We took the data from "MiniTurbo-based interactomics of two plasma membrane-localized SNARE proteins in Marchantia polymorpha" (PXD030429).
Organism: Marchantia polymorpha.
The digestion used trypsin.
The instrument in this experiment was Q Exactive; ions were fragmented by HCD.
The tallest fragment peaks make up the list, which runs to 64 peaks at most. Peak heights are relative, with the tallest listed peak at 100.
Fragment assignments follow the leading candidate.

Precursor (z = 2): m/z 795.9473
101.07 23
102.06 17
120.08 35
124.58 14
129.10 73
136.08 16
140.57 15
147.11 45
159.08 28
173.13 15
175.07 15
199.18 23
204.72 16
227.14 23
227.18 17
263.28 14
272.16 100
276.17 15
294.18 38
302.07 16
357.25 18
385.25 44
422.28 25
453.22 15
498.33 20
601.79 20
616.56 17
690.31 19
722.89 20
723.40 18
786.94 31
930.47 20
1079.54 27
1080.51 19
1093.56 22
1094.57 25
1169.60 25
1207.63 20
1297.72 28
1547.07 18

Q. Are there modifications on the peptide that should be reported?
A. No.

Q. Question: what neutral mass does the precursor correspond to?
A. 1589.880 Da, from (m/z − 1.00728) × 2.

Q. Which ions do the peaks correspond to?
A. y1 +K (147.11); y2 +F (294.18); y3 +K (422.28); y9 (1093.56); b2 +SA (159.08); b3 +L (272.16); b4 +L (385.25); b5 +L (498.33); b11 (1169.60); b12 +K (1297.72); b13^2 +F (722.89); y1-18 (129.10); y2-18 (276.17); parent-18^2 (786.94); int(LL-28) (199.18); int(LL) (227.18); immonium F (120.08); y9+i (1094.57)

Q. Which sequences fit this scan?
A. SALLLDADRVDKFK (prob. 99%)